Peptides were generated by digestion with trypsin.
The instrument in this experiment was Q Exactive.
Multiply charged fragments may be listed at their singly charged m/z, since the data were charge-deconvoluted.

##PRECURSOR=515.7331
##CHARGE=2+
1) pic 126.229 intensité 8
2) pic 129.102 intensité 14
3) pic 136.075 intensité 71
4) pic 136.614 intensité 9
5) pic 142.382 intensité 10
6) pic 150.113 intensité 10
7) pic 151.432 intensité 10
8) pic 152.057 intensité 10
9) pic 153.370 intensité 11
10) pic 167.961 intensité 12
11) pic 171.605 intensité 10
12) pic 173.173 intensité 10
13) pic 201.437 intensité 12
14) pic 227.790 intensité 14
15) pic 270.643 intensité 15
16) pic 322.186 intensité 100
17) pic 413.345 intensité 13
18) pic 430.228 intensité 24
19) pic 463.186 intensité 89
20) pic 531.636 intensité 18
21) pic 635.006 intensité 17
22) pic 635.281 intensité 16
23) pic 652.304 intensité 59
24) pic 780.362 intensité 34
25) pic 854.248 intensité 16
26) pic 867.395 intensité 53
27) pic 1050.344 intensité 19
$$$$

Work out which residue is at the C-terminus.
That is arginine (R).

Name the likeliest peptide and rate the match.
YSQQSDFR
Est. probability: 99%

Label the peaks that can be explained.
136.075  immonium Y
322.186  y2
635.281  y5-17
652.304  y5
780.362  y6
867.395  y7